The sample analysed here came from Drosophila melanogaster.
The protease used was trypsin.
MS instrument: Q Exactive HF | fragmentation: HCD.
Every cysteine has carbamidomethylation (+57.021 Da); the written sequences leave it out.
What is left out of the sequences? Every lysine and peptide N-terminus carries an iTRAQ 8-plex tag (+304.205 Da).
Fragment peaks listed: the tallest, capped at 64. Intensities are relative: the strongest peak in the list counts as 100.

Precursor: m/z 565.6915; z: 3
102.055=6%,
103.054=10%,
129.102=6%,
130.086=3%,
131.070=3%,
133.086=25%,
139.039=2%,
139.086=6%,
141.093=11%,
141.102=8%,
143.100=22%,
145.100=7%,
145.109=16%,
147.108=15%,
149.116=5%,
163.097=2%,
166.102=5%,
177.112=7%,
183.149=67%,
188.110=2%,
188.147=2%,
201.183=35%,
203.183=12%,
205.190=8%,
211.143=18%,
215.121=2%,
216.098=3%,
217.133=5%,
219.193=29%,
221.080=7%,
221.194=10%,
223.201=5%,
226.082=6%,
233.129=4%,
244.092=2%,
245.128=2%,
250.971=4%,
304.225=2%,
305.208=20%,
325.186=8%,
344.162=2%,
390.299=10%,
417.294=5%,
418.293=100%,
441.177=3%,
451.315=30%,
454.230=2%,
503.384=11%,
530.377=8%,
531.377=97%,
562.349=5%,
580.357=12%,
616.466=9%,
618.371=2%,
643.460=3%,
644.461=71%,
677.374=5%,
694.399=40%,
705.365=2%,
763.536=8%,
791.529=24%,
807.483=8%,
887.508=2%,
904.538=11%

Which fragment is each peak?
immonium E (102.055), internal PI-CO (183.149), internal PI (211.143), internal NE-CO (216.098), internal FP-CO (217.133), internal NE-H2O (226.082), internal NE (244.092), internal FP (245.128), tag ion (305.208), internal PIN (325.186), a1 (390.299), b1 (418.293), y1 (451.315), a2 (503.384), b2 (531.377), y2-H2O (562.349), y2 (580.357), a3 (616.466), b3 (644.461), y3-NH3 (677.374), y3 (694.399), a4 (763.536), b4 (791.529), y4 (807.483), y5-NH3 (887.508), y5 (904.538)

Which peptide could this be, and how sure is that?
LILFPINEK 0.99